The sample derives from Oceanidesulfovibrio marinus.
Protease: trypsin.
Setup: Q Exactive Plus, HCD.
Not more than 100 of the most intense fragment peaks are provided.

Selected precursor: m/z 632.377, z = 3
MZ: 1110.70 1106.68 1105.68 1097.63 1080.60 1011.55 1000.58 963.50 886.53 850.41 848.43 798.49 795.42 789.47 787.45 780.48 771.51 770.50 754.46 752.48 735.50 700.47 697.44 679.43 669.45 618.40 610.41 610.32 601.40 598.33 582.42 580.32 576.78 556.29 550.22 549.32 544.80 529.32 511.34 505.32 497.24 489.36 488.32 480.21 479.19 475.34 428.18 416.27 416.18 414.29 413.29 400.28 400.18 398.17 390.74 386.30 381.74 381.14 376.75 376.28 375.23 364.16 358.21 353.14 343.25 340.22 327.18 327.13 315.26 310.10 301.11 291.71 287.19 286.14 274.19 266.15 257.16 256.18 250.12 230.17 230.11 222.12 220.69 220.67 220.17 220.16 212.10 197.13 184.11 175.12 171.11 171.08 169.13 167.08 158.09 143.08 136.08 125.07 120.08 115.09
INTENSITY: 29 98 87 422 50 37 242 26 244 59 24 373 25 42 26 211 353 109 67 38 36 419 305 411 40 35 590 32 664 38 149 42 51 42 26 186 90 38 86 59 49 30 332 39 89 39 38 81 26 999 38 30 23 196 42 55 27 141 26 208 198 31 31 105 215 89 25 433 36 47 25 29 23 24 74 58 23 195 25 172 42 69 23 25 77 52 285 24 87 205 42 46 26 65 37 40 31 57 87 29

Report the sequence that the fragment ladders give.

The precursor, m/z 632.377 with charge state 3+, has neutral mass 1894.109 Da.

y series, C-terminal end first, starting from the mass of water plus a proton (19.018):
y1 175.12: +156.10 = R
y2 274.19: +99.07 = V
y3 375.23: +101.04 = T
y4 488.32: +113.09 = L/I
y5 601.40: +113.08 = L/I
y6 700.47: +99.07 = V
y7 771.51: +71.04 = A
y8 886.53: +115.02 = D
y9 1000.58: +114.05 = N
y10 1097.63: +97.05 = P
The whole peptide (MH+) lies 797.49 above the last y ion, matching a gap that this step does not resolve

Reading from the N-terminal end, the b series starts at a proton (1.007):
b1 343.25: +342.24 = L/I with the terminal +229.16
b2 414.29: +71.04 = A
b3 511.34: +97.05 = P
b4 610.41: +99.07 = V
b5 697.44: +87.03 = S
b6 798.49: +101.05 = T

[+229.1629]-LAPVSTPNDAVLLTVR is the matched peptide, and its calculated mass is 1894.109 Da. The ladders do not distinguish L from I.

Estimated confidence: very high
Fragment matches: 158.09 y1-NH3, 169.13 int(PV-CO), 171.11 int(AV), 175.12 y1, 184.11 int(PN-CO), 197.13 int(PV), 212.10 int(PN), 230.17 intact tag, 256.18 y2-H2O, 257.16 y2-NH3, 274.19 y2, 286.14 int(STP), 301.11 int(NDA), 315.26 a1, 327.13 int(PND), 343.25 b1, 358.21 y3-NH3, 375.23 y3, 386.30 a2, 398.17 int(PNDA), 400.18 int(STPN), 414.29 b2, 428.18 int(TPND), 488.32 y4, 497.24 int(PNDAV), 511.34 b3, 549.32 y10++, 582.42 a4, 601.40 y5, 610.32 int(PNDAVL), 610.41 b4, 669.45 a5, 679.43 b5-H2O, 697.44 b5, 700.47 y6, 770.50 a6, 771.51 y7, 780.48 b6-H2O, 798.49 b6, 886.53 y8, 1000.58 y9, 1080.60 y10-NH3, 1097.63 y10